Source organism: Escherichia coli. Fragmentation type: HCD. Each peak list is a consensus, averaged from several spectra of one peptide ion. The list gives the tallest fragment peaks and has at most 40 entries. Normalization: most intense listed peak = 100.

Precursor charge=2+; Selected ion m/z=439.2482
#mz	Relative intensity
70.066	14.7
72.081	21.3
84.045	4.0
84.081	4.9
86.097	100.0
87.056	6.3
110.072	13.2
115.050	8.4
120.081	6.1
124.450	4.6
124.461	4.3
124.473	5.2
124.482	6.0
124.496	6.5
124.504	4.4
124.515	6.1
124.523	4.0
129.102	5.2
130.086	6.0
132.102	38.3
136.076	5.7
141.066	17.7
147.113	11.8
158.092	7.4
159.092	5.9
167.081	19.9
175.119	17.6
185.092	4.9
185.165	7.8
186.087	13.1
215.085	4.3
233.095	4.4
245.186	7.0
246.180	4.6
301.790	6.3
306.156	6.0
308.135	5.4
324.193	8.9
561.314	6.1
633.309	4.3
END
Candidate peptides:
- GGAPAHAALL, 90%
Monoisotopic mass: 876.4818 Da
Matched intensity: 51%
Bonds covered: 4 of 9
Organism: Escherichia coli
Marked peaks: 86.10 immonium L/I, 132.10 y1, 70.07 immonium P, 110.07 immonium H, 186.09 b3, 115.05 b2, 158.09 a3, 245.19 y2, 87.06 a2, 561.31 PAHAAL internal, 306.16 PAH internal, 633.31 b8